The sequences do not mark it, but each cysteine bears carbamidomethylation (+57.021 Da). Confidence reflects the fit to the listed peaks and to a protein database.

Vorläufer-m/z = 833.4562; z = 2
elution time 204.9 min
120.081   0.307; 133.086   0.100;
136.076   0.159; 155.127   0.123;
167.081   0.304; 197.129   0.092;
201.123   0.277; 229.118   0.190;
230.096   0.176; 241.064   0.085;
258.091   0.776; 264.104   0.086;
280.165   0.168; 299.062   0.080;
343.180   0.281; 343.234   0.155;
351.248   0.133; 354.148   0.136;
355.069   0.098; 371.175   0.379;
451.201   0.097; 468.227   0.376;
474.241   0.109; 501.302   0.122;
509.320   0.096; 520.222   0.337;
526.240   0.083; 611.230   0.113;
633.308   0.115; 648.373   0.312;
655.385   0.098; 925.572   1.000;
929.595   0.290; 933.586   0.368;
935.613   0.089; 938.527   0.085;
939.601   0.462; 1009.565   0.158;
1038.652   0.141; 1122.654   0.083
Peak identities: 925.57 is y9 | 258.09 is b2 | 371.18 is b3 | 468.23 is b4 | 648.37 is y12++ | 343.18 is a3 | 230.10 is a2 | 343.23 is y3 | 1038.65 is y10 | 501.30 is y5 | 197.13 is internal-PV
Putative peptide: CPLPCIPTLIGTPVK, almost certain
Mods: only the fixed ones | Monoisotopic mass: 1664.8994 Da | Error: -0.9 ppm | Backbone bonds with an ion: 7 of 14 | Source protein: Rac GTPase-activating protein 1 (RACGAP1, Q9H0H5) | Residues: 331-345 | Protein's organism: Homo sapiens

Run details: The sample was sourced from Homo sapiens. Experimental condition: strain: RPE-1; material: cells; time: 2 h chase. Digestion: trypsin. Peptides were fragmented with HCD.